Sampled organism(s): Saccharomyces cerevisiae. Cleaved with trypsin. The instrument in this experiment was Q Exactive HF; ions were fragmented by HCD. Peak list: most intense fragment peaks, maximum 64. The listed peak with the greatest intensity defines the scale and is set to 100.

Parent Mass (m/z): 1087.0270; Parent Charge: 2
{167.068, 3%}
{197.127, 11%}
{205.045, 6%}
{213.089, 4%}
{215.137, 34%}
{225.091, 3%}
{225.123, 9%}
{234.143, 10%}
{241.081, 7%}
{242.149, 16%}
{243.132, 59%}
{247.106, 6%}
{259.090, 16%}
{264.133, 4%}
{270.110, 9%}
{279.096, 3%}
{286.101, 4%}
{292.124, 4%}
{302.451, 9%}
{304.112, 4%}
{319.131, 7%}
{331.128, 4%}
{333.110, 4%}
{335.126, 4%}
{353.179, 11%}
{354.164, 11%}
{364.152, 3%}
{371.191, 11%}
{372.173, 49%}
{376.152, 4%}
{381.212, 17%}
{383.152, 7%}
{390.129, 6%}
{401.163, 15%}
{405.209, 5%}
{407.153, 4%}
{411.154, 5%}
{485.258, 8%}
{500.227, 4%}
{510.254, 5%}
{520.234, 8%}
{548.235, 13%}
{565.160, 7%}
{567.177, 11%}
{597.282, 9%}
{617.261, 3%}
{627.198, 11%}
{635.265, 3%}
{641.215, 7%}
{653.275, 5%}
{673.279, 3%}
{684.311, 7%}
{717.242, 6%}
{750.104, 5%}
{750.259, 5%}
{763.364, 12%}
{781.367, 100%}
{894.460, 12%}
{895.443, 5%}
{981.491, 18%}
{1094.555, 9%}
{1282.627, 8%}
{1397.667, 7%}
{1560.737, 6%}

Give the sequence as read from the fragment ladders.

The precursor sits at m/z 1087.0270 with charge 2+, so the neutral mass is 2172.039 Da.

Take water plus a proton (19.018) as the start and read the y series from the C-terminus:
y2 234.143: +215.125 = a gap consistent with K + S
y3 381.212: +147.069 = F
y4 510.254: +129.042 = E
y5 597.282: +87.028 = S
y6 684.311: +87.029 = S
y7 781.367: +97.056 = P
y8 894.460: +113.093 = L/I
y9 981.491: +87.031 = S
y10 1094.555: +113.064 = L/I
y12 1282.627: +188.072 = a gap consistent with G + M, or S + T
y13 1397.667: +115.040 = D
y14 1560.737: +163.070 = Y
Remainder from the last y ion to MH+: 612.31 = a gap, left open

Stepping through the b ions from the N-terminus, beginning from a proton (1.007):
b2 243.132: +242.125 = a gap consistent with E + L/I, or K + N
b3 372.173: +129.041 = E
b4 485.258: +113.085 = L/I

From b 485.258, y 1560.737 and the neutral mass: 128.06 = Q

The steps fix {242.125}ELQYD{188.072}LSLPSSEF{215.125}, where a mass stands for residues that they leave open. L is written for L/I.

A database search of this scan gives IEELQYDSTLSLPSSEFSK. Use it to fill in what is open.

IE weighs 242.127, for the gap of 242.125.
ST weighs 188.080, for the gap of 188.072.
SK weighs 215.127, for the gap of 215.125.
Peptide mass: 2172.047 Da (calculated).

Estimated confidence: 99%
Peak labels: 215.137 (a2), 225.123 (b2-18), 234.143 (y2), 241.081 (EE-18 internal), 242.149 (LQ internal), 243.132 (b2), 259.090 (EE internal), 264.133 (QY-28 internal), 279.096 (YD internal), 286.101 (DST-18 internal), 292.124 (QY internal), 304.112 (DST internal), 353.179 (ELQ-18 internal), 354.164 (b3-18), 371.191 (ELQ internal), 372.173 (b3), 381.212 (y3), 401.163 (PSSE internal), 405.209 (LQY internal), 407.153 (QYD internal), 485.258 (b4), 510.254 (y4), 520.234 (LQYD internal), 548.235 (PSSEF internal), 597.282 (y5), 635.265 (PSSEFS internal), 684.311 (y6), 763.364 (y7-18), 781.367 (y7), 894.460 (y8), 981.491 (y9), 1094.555 (y10), 1282.627 (y12), 1397.667 (y13), 1560.737 (y14)